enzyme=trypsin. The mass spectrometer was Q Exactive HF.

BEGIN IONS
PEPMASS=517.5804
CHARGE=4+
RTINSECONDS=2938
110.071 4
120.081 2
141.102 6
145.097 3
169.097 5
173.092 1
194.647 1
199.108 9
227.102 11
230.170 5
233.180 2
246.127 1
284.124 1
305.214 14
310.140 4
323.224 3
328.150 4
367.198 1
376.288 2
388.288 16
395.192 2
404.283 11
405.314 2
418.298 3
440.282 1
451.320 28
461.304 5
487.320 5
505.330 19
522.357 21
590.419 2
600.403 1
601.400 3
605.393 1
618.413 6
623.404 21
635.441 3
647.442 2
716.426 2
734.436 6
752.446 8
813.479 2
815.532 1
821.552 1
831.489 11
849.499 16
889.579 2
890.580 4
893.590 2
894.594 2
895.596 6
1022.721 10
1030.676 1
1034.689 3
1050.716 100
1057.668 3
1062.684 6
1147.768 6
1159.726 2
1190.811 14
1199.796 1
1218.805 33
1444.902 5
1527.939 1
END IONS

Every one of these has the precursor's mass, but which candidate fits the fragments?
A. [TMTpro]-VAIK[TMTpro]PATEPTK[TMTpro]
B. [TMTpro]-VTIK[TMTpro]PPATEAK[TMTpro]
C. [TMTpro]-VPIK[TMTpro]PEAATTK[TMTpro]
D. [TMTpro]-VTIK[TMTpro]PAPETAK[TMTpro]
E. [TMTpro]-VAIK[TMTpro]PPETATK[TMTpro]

D, [TMTpro]-VTIK[TMTpro]PAPETAK[TMTpro]. The b and y ions that match come to 2 for A, 8 for B, 2 for C, 12 for D and 4 for E.

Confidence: secure
Ion assignments:
internal PA-CO 141.102
internal TA-CO 145.097
internal PA 169.097
internal TA 173.092
internal PE-CO 199.108
internal PE 227.102
intact tag 305.214
internal PET-H2O 310.140
internal PET 328.150
a1 376.288
internal PAPE 395.192
b1 404.283
y1 451.320
b2-H2O 487.320
b2 505.330
y2 522.357
a3 590.419
b3-H2O 600.403
internal K[TMTpro]PA 601.400
y3-H2O 605.393
b3 618.413
y3 623.404
internal TIK[TMTpro] 647.442
y4-H2O 734.436
y4 752.446
y5-H2O 831.489
y5 849.499
a4 1022.721
b4 1050.716
b5 1147.768
a6 1190.811
b6 1218.805
b8 1444.902
b9-H2O 1527.939